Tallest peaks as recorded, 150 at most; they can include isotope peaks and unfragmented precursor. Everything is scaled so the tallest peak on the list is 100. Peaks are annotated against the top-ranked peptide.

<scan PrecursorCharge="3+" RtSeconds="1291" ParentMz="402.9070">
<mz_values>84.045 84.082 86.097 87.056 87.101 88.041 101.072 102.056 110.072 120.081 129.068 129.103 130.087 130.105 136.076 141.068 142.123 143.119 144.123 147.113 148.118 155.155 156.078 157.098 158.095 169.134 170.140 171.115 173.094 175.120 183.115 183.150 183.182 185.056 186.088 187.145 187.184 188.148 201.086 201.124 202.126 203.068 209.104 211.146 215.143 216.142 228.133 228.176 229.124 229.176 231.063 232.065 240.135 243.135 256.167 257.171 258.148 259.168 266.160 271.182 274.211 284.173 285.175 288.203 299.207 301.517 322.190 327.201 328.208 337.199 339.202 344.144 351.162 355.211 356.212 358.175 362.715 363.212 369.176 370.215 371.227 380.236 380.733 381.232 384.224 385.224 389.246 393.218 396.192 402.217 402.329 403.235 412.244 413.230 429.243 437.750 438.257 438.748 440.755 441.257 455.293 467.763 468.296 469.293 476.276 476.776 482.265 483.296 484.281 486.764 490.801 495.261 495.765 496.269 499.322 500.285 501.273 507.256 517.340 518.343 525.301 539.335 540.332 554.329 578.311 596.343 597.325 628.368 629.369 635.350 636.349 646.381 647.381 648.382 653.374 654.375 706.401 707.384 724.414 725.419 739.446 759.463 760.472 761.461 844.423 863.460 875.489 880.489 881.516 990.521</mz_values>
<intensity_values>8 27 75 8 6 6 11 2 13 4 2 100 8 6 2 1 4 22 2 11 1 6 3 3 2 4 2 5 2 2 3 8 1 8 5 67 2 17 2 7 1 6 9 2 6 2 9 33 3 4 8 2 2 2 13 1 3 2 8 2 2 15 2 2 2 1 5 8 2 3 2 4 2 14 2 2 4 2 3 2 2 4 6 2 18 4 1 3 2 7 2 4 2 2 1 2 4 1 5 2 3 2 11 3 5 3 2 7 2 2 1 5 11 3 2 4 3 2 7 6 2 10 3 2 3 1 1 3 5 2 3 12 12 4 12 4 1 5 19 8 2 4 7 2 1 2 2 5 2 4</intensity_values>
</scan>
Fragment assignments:
a1+	129.103
imm. L/I	86.097
a2+	228.176
imm. K-NH3	84.082
internal-VA-CO	143.119
y7+	724.414
b4+	384.224
y2+	284.173
y3+	355.211
b2+	256.167
imm. H	110.072
y6+	653.374
internal-AG-CO	101.072
y1+	147.113
y4+	468.296
y5+	539.335
internal-AH	209.104
imm. N	87.056
b3+	327.201
y7+ isotope	725.419
y1-NH3+	130.087
b5+	483.296
a1+ isotope	130.105
imm. L/I isotope	87.101
y10++	476.276
internal-AN	186.088
y7-NH3+	707.384
internal-VA	171.115
y9+	880.489
internal-LAH	322.190
y9++	440.755
y6+ isotope	654.375
b4+ isotope	385.224
y7++	362.715
y10++ isotope	476.776
y6-NH3+	636.349
b1+	157.098
y3-H2O+	337.199
internal-AG	129.068
y8++	412.244
y3+ isotope	356.212
internal-AN-CO	158.095
y10-NH3++	467.763
internal-VA-CO isotope	144.123
y2+ isotope	285.175
b6+	554.329
a3+	299.207
y9++ isotope	441.257
y1+ isotope	148.118
b2+ isotope	257.171
Possible peptides:
1. (+57.02)-VVAGVANALAHK (very likely, 90%)
Modifications: carbamidomethylation on the N-terminus; Molecular formula: C53H91N17O15; Monoisotopic mass: 1205.6881 Da; Precursor mass error: +9.2 ppm; Explained intensity: 57%; Bond coverage: 11 of 11; Order not shown by the fragments: none

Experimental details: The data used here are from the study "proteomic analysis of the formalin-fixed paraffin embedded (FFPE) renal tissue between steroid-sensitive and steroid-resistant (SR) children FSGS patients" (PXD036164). The sample comes from Homo sapiens. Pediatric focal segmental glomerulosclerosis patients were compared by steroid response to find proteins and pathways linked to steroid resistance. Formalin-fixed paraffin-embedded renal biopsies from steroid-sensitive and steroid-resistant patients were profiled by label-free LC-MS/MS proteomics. Cleavage enzyme: trypsin. Recorded with HCD fragmentation (instrument: Q Exactive HF).